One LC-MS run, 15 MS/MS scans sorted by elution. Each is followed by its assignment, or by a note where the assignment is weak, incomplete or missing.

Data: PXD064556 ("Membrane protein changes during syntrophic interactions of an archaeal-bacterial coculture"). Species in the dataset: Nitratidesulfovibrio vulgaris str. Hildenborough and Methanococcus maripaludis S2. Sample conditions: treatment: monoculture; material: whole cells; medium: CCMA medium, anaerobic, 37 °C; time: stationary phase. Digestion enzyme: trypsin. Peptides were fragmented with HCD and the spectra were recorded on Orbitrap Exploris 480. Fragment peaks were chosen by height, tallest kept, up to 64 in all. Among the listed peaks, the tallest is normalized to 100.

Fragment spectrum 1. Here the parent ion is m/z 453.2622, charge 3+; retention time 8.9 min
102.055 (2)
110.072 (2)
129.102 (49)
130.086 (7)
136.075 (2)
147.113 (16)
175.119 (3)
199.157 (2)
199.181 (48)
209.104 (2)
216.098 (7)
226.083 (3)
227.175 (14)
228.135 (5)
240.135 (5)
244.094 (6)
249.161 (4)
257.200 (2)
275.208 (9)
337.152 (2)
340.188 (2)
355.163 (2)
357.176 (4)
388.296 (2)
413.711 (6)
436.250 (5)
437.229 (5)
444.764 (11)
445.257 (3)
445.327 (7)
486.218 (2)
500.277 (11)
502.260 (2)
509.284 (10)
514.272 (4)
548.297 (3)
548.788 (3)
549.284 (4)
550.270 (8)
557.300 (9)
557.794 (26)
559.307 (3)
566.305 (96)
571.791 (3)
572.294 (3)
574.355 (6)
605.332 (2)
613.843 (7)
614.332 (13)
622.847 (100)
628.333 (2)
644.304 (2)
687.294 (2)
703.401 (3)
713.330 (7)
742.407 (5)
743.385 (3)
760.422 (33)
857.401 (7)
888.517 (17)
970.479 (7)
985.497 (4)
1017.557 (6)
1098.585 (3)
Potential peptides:
- ILNEKGEEGLKK	0.99
Formula: C59H104N16O20 | Bond coverage: 10 of 11
Fragment ions: 102.055: imm E, 129.102: y1-18, 130.086: y1-17, 147.113: y1, 199.181: a2, 216.098: internal-NE-28, 226.083: internal-NE-18, 227.175: b2, 228.135: internal-LN, 244.094: internal-NE, 257.200: y2-18, 275.208: y2, 357.176: internal-LNE, 388.296: y3, 436.250: y8-17^2+, 444.764: y8^2+, 500.277: y9-18^2+, 509.284: y9^2+, 557.300: y10-18^2+, 557.794: y10-17^2+, 566.305: y10^2+, 574.355: y5, 613.843: y11-18^2+, 614.332: y11-17^2+, 622.847: y11^2+, 703.401: y6, 742.407: y7-18, 760.422: y7, 888.517: y8, 970.479: b9, 1017.557: y9

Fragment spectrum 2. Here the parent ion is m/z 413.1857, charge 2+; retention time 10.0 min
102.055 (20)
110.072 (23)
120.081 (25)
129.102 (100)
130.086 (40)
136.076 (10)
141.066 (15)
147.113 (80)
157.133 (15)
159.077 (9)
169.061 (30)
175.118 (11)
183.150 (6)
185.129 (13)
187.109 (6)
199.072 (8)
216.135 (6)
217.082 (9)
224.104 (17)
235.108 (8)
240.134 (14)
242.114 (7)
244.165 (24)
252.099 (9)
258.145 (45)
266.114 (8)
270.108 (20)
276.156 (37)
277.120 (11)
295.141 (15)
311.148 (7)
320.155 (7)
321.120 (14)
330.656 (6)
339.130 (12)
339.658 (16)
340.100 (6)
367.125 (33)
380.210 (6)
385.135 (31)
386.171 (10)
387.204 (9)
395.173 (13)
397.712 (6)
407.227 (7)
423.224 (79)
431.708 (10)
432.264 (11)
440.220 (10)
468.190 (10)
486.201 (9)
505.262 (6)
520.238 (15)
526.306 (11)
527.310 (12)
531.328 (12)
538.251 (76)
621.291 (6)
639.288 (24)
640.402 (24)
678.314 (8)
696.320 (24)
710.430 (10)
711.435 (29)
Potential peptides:
- EGTDFEK	0.99
Formula: C35H52N8O15 | Bond coverage: 6 of 6
Fragment ions: 102.055: a1, 120.081: imm F, 129.102: y1-18, 130.086: y1-17, 147.113: y1, 159.077: a2, 169.061: b2-18, 199.072: internal-TD-18, 217.082: internal-TD, 258.145: y2-18, 270.108: b3-18, 276.156: y2, 277.120: internal-FE, 311.148: y5-18^2+, 320.155: y5^2+, 339.658: y6-18^2+, 385.135: b4-18, 423.224: y3, 520.238: y4-18, 538.251: y4, 621.291: y5-18, 678.314: y6-18, 696.320: y6

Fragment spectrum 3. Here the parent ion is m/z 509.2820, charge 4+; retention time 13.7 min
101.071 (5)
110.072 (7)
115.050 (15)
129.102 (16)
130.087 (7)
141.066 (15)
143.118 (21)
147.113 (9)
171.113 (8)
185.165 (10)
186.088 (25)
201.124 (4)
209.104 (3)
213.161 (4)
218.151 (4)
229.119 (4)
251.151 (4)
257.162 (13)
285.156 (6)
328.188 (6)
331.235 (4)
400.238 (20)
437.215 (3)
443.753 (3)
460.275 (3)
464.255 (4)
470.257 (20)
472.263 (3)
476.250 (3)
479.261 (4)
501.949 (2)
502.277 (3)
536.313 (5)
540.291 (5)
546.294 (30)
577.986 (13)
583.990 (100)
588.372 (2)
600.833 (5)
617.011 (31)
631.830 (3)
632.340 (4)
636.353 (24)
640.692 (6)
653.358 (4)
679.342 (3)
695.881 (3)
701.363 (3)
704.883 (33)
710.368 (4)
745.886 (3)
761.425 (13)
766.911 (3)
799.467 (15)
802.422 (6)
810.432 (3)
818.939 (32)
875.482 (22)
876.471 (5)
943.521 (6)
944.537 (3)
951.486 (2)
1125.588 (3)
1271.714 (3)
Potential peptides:
- GGAVLDIHAEKGSPNKELAK	0.99
Formula: C88H148N26O29 | Bond coverage: 17 of 19
Fragment ions: 110.072: imm H, 115.050: b2, 129.102: y1-18, 130.087: y1-17, 143.118: internal-AV-28, 147.113: y1, 171.113: internal-AV, 185.165: internal-VL-28, 186.088: b3, 201.124: y2-17, 209.104: internal-HA, 213.161: internal-VL, 218.151: y2, 229.119: internal-LD, 251.151: internal-IH, 257.162: a4, 285.156: b4, 328.188: internal-VLD, 331.235: y3, 400.238: y7^2+, 437.215: internal-DIHA, 443.753: y8^2+, 460.275: y4, 470.257: y13^3+, 472.263: y9^2+, 479.261: internal-LDIH, 536.313: y10^2+, 546.294: b11^2+, 583.990: y16^3+, 588.372: y5, 600.833: y11^2+, 617.011: y17^3+, 636.353: y12^2+, 640.692: y18^3+, 695.881: y13-18^2+, 704.883: y13^2+, 761.425: y14^2+, 799.467: y7, 810.432: y15-17^2+, 818.939: y15^2+, 875.482: y16^2+, 943.521: y9

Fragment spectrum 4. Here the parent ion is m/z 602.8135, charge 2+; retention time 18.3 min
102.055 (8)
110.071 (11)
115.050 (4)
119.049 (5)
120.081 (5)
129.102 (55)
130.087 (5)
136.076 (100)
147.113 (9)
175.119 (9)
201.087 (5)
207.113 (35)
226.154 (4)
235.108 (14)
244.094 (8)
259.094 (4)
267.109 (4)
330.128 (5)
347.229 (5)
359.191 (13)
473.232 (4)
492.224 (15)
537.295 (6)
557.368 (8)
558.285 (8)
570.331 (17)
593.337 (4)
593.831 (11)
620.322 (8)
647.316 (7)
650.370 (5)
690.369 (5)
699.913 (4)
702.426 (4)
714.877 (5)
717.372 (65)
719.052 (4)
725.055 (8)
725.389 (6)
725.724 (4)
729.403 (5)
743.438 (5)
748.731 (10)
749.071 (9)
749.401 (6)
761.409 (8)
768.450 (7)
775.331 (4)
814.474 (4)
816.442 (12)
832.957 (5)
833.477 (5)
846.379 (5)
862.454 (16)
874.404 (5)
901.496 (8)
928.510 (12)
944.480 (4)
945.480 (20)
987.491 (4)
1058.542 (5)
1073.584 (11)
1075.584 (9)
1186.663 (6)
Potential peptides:
- GGEVTAVDLSEK	0.90
Formula: C50H85N13O21 | Bond coverage: 6 of 11
Fragment ions: 102.055: imm E, 115.050: b2, 129.102: y1-18, 130.087: y1-17, 147.113: y1, 244.094: b3, 690.369: y6, 761.409: y7, 862.454: y8

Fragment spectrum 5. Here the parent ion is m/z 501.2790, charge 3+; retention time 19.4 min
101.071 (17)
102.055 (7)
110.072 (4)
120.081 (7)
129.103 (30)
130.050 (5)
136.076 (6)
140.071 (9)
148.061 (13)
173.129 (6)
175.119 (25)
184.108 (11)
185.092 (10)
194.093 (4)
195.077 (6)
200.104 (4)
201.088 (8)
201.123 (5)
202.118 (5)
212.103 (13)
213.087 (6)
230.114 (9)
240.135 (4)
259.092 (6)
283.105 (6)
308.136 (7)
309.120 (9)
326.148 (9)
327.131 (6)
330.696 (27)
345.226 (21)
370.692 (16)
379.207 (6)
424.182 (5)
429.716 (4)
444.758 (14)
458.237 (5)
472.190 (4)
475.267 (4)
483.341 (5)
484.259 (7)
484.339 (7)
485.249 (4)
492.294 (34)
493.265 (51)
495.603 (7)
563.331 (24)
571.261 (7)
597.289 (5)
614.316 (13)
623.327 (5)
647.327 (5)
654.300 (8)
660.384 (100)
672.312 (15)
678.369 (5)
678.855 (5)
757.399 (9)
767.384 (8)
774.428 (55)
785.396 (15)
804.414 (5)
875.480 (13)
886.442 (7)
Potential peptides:
- KQLEDLKKELEE	0.90
Formula: C65H112N16O24 | Bond coverage: 5 of 11
Fragment ions: 101.071: imm Q, 102.055: imm E, 120.081: b2-18^2+, 130.050: y1-18, 148.061: y1, 240.135: b2-17, 259.092: y2-18, 379.207: y6-18^2+, 444.758: y7^2+, 492.294: b8^2+, 493.265: y8-18^2+, 495.603: precursor-17^3+, 597.289: b5-17, 614.316: b5, 623.327: y10^2+, 647.327: y5, 678.369: y11-18^2+, 678.855: y11-17^2+, 757.399: y6-18
Likely also present: QTNPAFGIR (2+), giving 175.119: y1, 230.114: b2, 345.226: y3, 563.331: y5, 660.384: y6, 774.428: y7, 875.480: y8

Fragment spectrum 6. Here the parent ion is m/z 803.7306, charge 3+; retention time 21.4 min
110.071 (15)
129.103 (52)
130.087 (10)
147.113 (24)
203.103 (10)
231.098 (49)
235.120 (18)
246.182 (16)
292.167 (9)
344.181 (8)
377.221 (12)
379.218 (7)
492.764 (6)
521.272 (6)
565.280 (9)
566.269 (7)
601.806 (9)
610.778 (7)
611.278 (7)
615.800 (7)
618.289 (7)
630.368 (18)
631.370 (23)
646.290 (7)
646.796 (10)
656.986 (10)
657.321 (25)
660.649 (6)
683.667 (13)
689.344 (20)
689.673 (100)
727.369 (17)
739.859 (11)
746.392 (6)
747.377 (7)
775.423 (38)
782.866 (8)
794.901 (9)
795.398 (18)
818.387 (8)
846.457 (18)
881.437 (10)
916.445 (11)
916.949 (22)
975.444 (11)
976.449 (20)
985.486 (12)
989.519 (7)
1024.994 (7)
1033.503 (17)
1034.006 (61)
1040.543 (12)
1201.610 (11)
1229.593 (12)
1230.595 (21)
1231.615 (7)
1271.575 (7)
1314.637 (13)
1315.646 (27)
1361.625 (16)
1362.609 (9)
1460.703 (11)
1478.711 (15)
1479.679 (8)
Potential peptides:
- TEIPHANDTSFGVGHAPLSTTEK	0.90
Formula: C104H161N29O37 | Bond coverage: 8 of 22
Fragment ions: 110.071: imm H, 129.103: y1-18, 130.087: y1-17, 147.113: y1, 203.103: a2, 231.098: b2, 344.181: b3, 565.280: y5, 775.423: y7, 846.457: y8, 916.445: y18^2+, 916.949: y18^2+ iso1, 1024.994: y20-17^2+, 1033.503: y20^2+, 1040.543: y10
Likely also present: KYGGPDEIDGPVMVK (2+), giving 246.182: y2, 292.167: b2, 377.221: y3, 618.289: b6, 630.368: y6, 975.444: b9

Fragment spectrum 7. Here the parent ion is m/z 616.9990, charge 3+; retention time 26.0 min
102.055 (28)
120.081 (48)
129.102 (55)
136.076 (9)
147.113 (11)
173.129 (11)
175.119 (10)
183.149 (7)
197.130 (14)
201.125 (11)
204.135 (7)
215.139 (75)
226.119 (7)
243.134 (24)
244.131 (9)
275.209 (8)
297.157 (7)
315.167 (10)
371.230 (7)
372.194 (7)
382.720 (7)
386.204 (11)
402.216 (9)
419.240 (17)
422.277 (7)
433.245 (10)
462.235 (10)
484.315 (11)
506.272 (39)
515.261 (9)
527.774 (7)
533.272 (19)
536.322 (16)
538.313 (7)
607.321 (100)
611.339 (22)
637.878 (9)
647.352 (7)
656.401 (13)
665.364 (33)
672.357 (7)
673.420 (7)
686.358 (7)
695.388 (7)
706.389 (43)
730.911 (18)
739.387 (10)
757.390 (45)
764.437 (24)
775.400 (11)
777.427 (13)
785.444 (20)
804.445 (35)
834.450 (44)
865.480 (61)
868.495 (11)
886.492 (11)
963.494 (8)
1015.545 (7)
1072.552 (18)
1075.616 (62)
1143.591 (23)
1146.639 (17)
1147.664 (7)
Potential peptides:
- KEIITAETEGAVTSPFR	0.99
Formula: C81H133N21O28 | Bond coverage: 12 of 16
Fragment ions: 102.055: imm E, 120.081: imm F, 175.119: y1, 371.230: b3, 402.216: y3-17, 419.240: y3, 484.315: b4, 506.272: y4, 527.774: b10-18^2+, 607.321: y5, 656.401: b6, 672.357: b13^2+, 706.389: y6, 777.427: y7, 785.444: b7, 834.450: y8, 886.492: b8, 963.494: y9, 1015.545: b9, 1072.552: b10, 1143.591: b11

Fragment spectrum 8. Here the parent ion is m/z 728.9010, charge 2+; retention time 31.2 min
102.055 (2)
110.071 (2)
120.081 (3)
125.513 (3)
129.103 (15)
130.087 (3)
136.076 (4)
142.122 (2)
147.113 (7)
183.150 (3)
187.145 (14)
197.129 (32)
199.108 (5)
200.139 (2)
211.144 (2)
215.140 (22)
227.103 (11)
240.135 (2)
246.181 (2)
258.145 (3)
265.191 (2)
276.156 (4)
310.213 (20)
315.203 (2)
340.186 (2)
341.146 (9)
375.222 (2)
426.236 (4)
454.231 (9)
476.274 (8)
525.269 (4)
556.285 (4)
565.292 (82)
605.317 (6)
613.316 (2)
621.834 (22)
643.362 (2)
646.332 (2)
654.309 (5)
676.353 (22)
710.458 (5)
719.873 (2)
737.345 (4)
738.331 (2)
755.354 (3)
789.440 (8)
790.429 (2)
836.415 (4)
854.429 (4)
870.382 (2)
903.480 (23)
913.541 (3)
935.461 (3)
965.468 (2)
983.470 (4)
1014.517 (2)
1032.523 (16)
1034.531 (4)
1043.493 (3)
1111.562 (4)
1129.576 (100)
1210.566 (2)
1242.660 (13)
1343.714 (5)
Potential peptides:
- ITLPENIAETVEK	0.99
Formula: C64H109N15O23 | Bond coverage: 12 of 12
Fragment ions: 102.055: imm E, 129.103: y1-18, 130.087: y1-17, 147.113: y1, 183.150: internal-LP-28, 187.145: a2, 197.129: b2-18, 199.108: internal-PE-28, 211.144: internal-LP, 215.140: b2, 227.103: internal-PE, 258.145: y2-18, 276.156: y2, 310.213: b3-18, 340.186: internal-LPE, 341.146: internal-PEN, 375.222: y3, 454.231: internal-LPEN, 476.274: y4, 525.269: internal-PENIA, 556.285: y10-18^2+, 565.292: y10^2+, 605.317: y5, 613.316: y11-17^2+, 621.834: y11^2+, 654.309: internal-PENIAE, 676.353: y6, 789.440: y7, 903.480: y8, 1014.517: y9-18, 1032.523: y9, 1111.562: y10-18, 1129.576: y10, 1242.660: y11, 1343.714: y12

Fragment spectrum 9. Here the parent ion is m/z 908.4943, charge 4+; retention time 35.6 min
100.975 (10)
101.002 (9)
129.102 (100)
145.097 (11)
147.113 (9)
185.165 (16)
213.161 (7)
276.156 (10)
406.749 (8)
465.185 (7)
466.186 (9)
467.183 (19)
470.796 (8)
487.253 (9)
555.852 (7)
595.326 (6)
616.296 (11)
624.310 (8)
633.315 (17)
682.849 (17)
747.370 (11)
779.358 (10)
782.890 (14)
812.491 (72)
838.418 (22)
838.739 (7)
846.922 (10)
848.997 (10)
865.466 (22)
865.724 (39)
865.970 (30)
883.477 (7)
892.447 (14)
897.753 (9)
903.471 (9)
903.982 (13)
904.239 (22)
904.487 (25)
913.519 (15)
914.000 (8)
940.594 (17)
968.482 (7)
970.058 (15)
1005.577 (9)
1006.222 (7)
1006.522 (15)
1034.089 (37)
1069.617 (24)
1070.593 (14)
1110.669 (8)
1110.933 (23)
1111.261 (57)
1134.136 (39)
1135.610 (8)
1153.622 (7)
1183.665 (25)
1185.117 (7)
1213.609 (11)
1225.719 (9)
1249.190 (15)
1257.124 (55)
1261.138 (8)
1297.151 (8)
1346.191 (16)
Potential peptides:
- TAKGEEYLNKMVEAGALETKEIDAVKPGLGLVEK	0.99
Formula: C160H268N40O53S | Bond coverage: 21 of 33
Fragment ions: 129.102: y1-18, 145.097: a2, 147.113: y1, 185.165: internal-LV-28, 213.161: internal-LV, 276.156: y2, 406.749: y8^2+, 470.796: y9^2+, 487.253: b5, 555.852: y11^2+, 616.296: b6, 624.310: b11-18^2+, 633.315: b11^2+, 682.849: b12^2+, 747.370: b13^2+, 779.358: b7, 782.890: b14^2+, 812.491: y8, 846.922: b16^2+, 848.997: y16^2+, 865.466: y32^4+, 865.724: y32^4+ iso1, 865.970: y32^4+ iso2, 892.447: b8, 903.471: b17^2+, 903.982: precursor-18^4+, 904.239: precursor-17^4+, 904.487: precursor-17^4+ iso1, 913.519: y17^2+, 940.594: y9, 970.058: y18^2+, 1005.577: y19^2+, 1034.089: y20^2+, 1069.617: y21^2+, 1110.933: y31^3+, 1111.261: y31^3+ iso1, 1134.136: y22^2+, 1153.622: y32^3+, 1183.665: y23^2+, 1225.719: y12, 1249.190: y24^2+, 1261.138: b23^2+, 1346.191: b25^2+

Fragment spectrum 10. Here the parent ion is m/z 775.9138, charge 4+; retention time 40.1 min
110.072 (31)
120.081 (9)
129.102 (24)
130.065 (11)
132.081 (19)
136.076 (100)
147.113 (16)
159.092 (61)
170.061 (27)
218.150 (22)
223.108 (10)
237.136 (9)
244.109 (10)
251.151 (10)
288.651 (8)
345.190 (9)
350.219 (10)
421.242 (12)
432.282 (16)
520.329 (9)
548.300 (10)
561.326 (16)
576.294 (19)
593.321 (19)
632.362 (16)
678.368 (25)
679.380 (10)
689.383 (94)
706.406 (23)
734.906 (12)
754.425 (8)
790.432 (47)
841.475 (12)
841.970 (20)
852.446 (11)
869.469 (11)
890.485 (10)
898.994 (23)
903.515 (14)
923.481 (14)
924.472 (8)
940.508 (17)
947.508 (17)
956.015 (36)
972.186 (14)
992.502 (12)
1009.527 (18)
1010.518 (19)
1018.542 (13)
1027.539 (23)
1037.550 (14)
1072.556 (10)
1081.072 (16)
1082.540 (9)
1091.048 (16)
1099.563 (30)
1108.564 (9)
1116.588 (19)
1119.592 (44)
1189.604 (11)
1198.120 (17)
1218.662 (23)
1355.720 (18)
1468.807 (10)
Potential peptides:
- WGLVHIYASYNNTILHVTDLTGAETIAK	0.99
Formula: C142H218N36O42 | Bond coverage: 23 of 27
Fragment ions: 110.072: imm H, 129.102: y1-18, 136.076: imm Y, 147.113: y1, 159.092: imm W, 218.150: y2, 237.136: internal-VH, 244.109: b2, 251.151: internal-HI, 350.219: internal-LVH, 432.282: y4, 561.326: y5, 593.321: b5, 632.362: y6, 678.368: y13^2+, 689.383: y7, 706.406: b6, 734.906: y14^2+, 790.432: y8, 841.475: a7, 841.970: y16^2+, 869.469: b7, 890.485: y17-17^2+, 898.994: y17^2+, 903.515: y9, 940.508: b8, 947.508: y18-17^2+, 956.015: y18^2+, 972.186: y27^3+, 1009.527: b9-18, 1018.542: y10, 1027.539: b9, 1037.550: y19^2+, 1072.556: y20-17^2+, 1081.072: y20^2+, 1091.048: b19-17^2+, 1099.563: b19^2+, 1116.588: y21^2+, 1119.592: y11, 1189.604: y22-17^2+, 1198.120: y22^2+, 1218.662: y12, 1355.720: y13, 1468.807: y14

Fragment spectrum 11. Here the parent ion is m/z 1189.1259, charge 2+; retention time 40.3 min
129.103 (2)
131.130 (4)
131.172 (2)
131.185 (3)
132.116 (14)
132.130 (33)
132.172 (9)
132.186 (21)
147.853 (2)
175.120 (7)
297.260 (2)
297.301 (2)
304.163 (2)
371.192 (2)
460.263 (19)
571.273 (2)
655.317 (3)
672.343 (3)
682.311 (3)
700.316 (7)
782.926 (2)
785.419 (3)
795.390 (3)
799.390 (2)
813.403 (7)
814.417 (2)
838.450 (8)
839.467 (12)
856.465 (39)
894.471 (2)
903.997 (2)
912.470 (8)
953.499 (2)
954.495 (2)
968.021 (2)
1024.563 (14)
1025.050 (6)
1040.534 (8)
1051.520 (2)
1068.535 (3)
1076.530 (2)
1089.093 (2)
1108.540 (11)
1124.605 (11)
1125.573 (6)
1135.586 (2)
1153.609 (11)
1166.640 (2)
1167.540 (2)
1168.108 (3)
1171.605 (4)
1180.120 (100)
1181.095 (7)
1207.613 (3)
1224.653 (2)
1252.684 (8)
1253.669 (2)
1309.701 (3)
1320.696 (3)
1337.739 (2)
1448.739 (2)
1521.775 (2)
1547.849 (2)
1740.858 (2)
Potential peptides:
- EAELQEIVQLVGPDALPDRER	0.99
Formula: C102H169N29O36 | Bond coverage: 18 of 20
Fragment ions: 175.120: y1, 304.163: y2, 371.192: internal-ELQ, 460.263: y3, 571.273: b5, 655.317: y5-17, 672.343: y5, 682.311: b6-18, 700.316: b6, 782.926: y14^2+, 785.419: y6, 795.390: b7-18, 813.403: b7, 838.450: y7-18, 839.467: y15^2+, 856.465: y7, 894.471: b8-18, 903.997: y16^2+, 912.470: b8, 968.021: y17^2+, 1024.563: y18^2+, 1040.534: b9, 1051.520: y9-17, 1068.535: y9, 1089.093: y19^2+, 1108.540: y10-17, 1124.605: y20^2+, 1125.573: y10, 1135.586: b10-18, 1153.609: b10, 1180.120: precursor-18^2+, 1207.613: y11-17, 1224.653: y11, 1252.684: b11, 1309.701: b12, 1320.696: y12-17, 1337.739: y12, 1448.739: y13-17, 1521.775: b14

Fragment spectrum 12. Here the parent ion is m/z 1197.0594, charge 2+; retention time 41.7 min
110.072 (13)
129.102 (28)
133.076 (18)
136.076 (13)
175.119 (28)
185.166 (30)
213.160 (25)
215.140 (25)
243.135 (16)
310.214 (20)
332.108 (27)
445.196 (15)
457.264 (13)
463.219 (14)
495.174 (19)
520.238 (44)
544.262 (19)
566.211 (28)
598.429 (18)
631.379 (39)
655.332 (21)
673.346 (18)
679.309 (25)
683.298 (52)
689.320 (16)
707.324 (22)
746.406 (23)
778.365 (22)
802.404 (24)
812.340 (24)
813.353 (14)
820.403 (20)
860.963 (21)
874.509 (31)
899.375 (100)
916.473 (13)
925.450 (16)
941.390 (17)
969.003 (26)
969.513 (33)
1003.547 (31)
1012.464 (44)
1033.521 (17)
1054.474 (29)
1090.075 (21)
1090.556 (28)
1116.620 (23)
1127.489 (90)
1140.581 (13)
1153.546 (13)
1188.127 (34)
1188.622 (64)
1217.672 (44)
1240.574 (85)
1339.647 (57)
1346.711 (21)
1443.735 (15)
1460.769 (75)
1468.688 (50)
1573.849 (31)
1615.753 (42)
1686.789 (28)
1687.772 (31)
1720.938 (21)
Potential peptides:
- LVSDEYAFEVIDISEYGNSDK	0.99
Formula: C106H157N23O40 | Bond coverage: 14 of 20
Fragment ions: 129.102: y1-18, 136.076: imm Y, 185.166: a2, 213.160: b2, 332.108: internal-SDE, 445.196: internal-DISE, 463.219: y4, 495.174: internal-SDEY, 520.238: y5, 544.262: b5, 683.298: y6, 689.320: b6-18, 707.324: b6, 778.365: b7, 812.340: y7, 899.375: y8, 1012.464: y9, 1054.474: b9, 1127.489: y10, 1153.546: b10, 1240.574: y11, 1339.647: y12, 1468.688: y13, 1615.753: y14, 1686.789: y15
Likely also present: LTIESEFINETLEKDTEIIR (2+), giving 175.119: y1, 215.140: b2, 457.264: b4, 631.379: y5, 673.346: b6, 746.406: y6, 1003.547: y8, 1217.672: y10, 1346.711: y11, 1460.769: y12, 1573.849: y13

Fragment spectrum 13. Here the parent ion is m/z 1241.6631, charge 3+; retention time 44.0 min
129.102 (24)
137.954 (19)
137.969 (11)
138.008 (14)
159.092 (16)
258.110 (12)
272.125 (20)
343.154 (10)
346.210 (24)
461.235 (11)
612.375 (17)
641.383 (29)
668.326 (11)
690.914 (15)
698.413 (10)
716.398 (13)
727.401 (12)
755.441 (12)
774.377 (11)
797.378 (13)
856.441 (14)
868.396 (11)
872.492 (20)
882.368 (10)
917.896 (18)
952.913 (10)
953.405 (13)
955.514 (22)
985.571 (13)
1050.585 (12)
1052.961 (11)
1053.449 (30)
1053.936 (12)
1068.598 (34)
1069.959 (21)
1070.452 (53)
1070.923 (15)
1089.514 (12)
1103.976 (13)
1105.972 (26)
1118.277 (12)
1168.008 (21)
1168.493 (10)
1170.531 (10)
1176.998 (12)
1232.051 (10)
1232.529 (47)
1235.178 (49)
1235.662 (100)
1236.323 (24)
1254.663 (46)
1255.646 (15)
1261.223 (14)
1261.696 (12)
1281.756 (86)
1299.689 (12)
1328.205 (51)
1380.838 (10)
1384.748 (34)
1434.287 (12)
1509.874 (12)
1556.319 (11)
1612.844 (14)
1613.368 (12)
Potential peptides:
- EAGIKLDEVIGEPELFTADSVEVPAKLGVAAIDAGAK	0.90
Formula: C166H272N40O56 | Bond coverage: 17 of 36
Fragment ions: 129.102: y1-18, 258.110: b3, 346.210: y4, 461.235: y5, 612.375: b6, 641.383: y14^2+, 690.914: y15^2+, 716.398: y8, 727.401: b7, 755.441: y16^2+, 856.441: b8, 872.492: y10, 955.514: b9, 985.571: y11, 1050.585: b10-18, 1068.598: b10, 1235.178: y25^2+, 1235.662: precursor-18^3+, 1254.663: b12, 1281.756: y14, 1299.689: y26^2+, 1328.205: y27^2+, 1380.838: y15, 1384.748: y28^2+, 1434.287: y29^2+, 1509.874: y16, 1556.319: y31^2+, 1612.844: y32^2+

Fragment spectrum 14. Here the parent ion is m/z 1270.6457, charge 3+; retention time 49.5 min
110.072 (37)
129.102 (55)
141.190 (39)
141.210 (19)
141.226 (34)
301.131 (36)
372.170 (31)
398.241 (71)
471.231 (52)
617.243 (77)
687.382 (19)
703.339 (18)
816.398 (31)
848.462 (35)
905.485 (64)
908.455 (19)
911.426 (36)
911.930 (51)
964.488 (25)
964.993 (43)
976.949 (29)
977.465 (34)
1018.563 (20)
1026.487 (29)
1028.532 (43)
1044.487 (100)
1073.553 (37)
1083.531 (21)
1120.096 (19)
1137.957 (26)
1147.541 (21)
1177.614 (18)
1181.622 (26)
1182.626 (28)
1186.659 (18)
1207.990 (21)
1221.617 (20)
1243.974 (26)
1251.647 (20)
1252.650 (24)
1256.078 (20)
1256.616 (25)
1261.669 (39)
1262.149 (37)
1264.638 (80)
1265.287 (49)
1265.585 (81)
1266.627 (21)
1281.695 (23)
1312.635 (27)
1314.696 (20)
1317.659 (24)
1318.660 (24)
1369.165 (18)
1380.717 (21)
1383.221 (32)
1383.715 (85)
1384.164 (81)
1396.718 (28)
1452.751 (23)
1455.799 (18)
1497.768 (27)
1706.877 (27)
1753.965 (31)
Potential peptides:
- MGPEQVEEVAKKM(+15.99)VEEVKPDFIVYIGPNPAAPGPK	0.60
- RGMENLDLDPSLDDIHMVIESELIKELGEDVAGR at M+1	0.10
Fragment ions, taking the likeliest candidate: 129.102: y1-18, 398.241: y4, 848.462: y9, 905.485: y10, 1018.563: y11, 1181.622: y12, 1182.626: y12 iso1, 1256.616: b22-18^2+, 1264.638: precursor-18^3+, 1396.718: b24^2+, 1455.799: y27^2+, 1706.877: b31^2+

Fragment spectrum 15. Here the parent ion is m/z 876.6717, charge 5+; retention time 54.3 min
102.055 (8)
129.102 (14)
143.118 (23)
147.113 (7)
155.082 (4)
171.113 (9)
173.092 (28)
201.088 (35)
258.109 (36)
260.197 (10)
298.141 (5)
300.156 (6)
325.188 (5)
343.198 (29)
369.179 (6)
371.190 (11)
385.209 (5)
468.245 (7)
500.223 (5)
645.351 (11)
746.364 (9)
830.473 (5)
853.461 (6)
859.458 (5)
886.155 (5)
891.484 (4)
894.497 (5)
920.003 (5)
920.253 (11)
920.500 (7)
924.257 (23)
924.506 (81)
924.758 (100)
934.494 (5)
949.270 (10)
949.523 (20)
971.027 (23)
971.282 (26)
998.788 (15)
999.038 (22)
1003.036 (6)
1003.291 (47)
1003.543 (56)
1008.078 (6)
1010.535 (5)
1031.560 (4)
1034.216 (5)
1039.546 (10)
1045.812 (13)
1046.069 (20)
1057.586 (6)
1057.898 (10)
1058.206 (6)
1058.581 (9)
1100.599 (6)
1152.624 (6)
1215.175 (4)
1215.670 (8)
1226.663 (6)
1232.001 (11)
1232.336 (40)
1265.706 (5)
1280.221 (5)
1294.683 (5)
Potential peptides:
- AEGIESVPANLKAALDELENNSVLKDALGKHIFENFIEIK	0.90
Formula: C196H316N50O63 | Bond coverage: 12 of 39
Fragment ions: 102.055: imm E, 129.102: y1-18, 147.113: y1, 173.092: a2, 201.088: b2, 258.109: b3, 260.197: y2, 300.156: internal-EGI, 343.198: a4, 371.190: b4, 645.351: y10^2+, 853.461: y22^3+, 1008.078: y17^2+, 1039.546: y8, 1152.624: y9, 1215.175: y21^2+, 1215.670: y21^2+ iso1, 1232.001: y33^3+, 1232.336: y33^3+ iso1, 1294.683: b25-18^2+